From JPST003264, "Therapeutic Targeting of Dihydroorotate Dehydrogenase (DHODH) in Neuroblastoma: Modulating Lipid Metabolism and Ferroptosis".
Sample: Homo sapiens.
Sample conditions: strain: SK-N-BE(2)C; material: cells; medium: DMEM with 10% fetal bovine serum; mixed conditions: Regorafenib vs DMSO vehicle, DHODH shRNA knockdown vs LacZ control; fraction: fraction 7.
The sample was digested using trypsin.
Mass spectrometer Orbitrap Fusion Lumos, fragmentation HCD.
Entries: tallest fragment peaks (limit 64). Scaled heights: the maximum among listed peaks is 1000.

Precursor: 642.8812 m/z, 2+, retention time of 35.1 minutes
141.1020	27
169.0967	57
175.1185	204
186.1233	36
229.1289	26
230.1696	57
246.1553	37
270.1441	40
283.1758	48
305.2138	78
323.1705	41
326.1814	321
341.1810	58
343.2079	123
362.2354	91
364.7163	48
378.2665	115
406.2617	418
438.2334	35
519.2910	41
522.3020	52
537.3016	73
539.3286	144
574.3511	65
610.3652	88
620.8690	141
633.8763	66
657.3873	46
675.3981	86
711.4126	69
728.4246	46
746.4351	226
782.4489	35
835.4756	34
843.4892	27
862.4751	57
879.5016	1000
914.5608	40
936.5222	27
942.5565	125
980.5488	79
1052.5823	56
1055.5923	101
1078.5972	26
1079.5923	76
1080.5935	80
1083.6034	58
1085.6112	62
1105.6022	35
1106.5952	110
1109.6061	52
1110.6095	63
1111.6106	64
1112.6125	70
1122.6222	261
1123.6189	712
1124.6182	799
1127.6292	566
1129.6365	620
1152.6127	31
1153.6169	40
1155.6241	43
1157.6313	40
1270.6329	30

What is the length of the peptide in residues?
It has 10 residues.

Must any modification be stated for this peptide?
Yes, namely a TMTpro tag on the N-terminus.

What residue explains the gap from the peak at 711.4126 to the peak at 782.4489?
Delta = 71.0363; match: alanine (A) (residue mass 71.0371).

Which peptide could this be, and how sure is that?
[+304.2071]-TPATAPVPAR (99%)

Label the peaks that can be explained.
y9 879.5016, b1 406.2617, y3-NH3 326.1814, b5 746.4351, y1 175.1185, y5 539.3286, b7 942.5565, y3 343.2079, a1 378.2665, y6 610.3652, b4 675.3981, intact tag 305.2138, int PATAPV 537.3016, y7 711.4126, p-H2O++ 633.8763, b3 574.3511, int PATA 341.1810, int PA 169.0967, y9-NH3 862.4751, y5-NH3 522.3020, b5-H2O 728.4246, b4-H2O 657.3873, int PAT 270.1441, a7 914.5608, y2 246.1553, y8 782.4489, int PATAP 438.2334, int PA-CO 141.1020, b6 843.4892, y2-NH3 229.1289

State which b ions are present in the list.
b1, b3, b4, b5, b6 and b7.

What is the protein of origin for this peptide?
DNA repair protein XRCC1 (XRCC1, P18887), residues 281 to 290.